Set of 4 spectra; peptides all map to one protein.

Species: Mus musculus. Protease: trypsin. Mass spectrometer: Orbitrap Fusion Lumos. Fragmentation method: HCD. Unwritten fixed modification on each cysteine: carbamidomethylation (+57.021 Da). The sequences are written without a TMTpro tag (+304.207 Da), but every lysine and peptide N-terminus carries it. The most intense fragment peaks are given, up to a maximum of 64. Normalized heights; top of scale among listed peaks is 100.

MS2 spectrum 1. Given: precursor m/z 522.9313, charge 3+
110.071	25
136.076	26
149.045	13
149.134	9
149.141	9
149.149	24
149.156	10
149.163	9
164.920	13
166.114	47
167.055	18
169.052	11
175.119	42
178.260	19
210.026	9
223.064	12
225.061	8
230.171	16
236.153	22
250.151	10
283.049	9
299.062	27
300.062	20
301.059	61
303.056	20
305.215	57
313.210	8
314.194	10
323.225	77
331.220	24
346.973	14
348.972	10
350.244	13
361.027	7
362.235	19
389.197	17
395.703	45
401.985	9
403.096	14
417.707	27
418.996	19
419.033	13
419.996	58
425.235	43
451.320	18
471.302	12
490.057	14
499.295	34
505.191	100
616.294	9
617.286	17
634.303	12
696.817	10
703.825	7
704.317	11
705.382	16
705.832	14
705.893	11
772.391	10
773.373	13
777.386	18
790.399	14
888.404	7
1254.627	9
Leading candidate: GHYDGVGMDRR (secure, 99%)
Identified fragments: 110.071 is imm(H), 136.076 is imm(Y), 166.114 is y2++, 175.119 is y1+, 250.151 is b2++, 305.215 is cleaved tag, 313.210 is y2-H2O+, 314.194 is y2-NH3+, 331.220 is y2+, 362.235 is b1+, 389.197 is b4++, 395.703 is y7++, 417.707 is b5++, 471.302 is a2+, 499.295 is b2+, 616.294 is y5-H2O+, 617.286 is y5-NH3+, 634.303 is y5+, 772.391 is y7-H2O+, 773.373 is y7-NH3+, 777.386 is b4+, 790.399 is y7+, 888.404 is y8-NH3+

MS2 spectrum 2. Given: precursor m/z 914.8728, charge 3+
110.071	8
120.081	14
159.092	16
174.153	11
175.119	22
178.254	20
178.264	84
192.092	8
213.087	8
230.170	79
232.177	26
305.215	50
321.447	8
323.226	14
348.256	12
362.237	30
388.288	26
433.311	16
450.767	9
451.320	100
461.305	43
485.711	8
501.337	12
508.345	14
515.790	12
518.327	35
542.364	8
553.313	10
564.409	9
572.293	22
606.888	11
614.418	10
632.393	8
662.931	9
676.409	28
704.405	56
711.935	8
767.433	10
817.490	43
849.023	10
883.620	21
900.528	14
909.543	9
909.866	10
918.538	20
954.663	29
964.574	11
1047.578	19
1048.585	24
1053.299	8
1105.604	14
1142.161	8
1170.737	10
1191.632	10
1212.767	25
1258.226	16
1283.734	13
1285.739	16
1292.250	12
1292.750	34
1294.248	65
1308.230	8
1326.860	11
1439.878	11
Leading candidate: GVGWLTEGSLNLEQAKK (secure, 99%)
Identified fragments: 159.092 is imm(W), 305.215 is cleaved tag, 362.237 is b1+, 433.311 is a2+, 451.320 is y1+, 461.305 is b2+, 518.327 is b3+, 662.931 is y6++, 676.409 is a4+, 704.405 is b4+, 817.490 is b5+, 883.620 is y2+, 900.528 is b6-H2O+, 918.538 is b6+, 954.663 is y3+, 1047.578 is b7+, 1048.585 is b7+ M+1, 1191.632 is b9+

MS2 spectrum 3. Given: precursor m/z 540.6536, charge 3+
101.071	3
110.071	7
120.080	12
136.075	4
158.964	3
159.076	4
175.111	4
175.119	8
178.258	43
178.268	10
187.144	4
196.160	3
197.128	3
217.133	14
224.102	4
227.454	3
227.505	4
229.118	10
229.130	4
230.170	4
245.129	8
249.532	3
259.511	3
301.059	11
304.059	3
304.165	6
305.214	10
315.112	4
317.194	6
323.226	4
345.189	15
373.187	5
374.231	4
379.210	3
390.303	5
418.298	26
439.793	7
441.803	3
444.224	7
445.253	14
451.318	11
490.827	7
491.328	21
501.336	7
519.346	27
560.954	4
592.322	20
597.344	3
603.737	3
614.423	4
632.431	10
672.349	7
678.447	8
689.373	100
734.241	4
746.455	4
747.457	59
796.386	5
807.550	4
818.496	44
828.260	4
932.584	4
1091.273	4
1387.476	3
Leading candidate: LTIDALPFQAAR (secure, 99%)
Identified fragments: 101.071 is imm(Q), 120.080 is imm(F), 175.119 is y1+, 217.133 is internal-PF-CO, 229.118 is internal-ID, 229.130 is y2-NH3+, 245.129 is internal-PF, 305.214 is cleaved tag, 317.194 is y3+, 345.189 is y6++, 373.187 is internal-PFQ, 390.303 is a1+, 418.298 is b1+, 444.224 is internal-PFQA, 445.253 is y4+, 501.336 is b2-H2O+, 519.346 is b2+, 592.322 is y5+, 614.423 is b3-H2O+, 632.431 is b3+, 672.349 is y6-NH3+, 689.373 is y6+, 747.457 is b4+, 818.496 is b5+

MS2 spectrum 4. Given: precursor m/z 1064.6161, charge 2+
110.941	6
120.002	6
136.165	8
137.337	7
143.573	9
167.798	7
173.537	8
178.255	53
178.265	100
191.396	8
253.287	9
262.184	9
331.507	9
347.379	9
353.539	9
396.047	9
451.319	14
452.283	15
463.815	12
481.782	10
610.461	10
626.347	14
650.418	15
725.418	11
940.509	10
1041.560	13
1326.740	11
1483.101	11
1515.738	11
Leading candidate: FSSVTNTPQIVQAK (secure, 99%)
Identified fragments: 451.319 is y1+, 452.283 is b1+, 626.347 is b3+, 650.418 is y3+, 725.418 is b4+, 940.509 is b6+, 1041.560 is b7+

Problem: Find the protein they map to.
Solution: Nebulin-related-anchoring protein (Nrap, Q80XB4).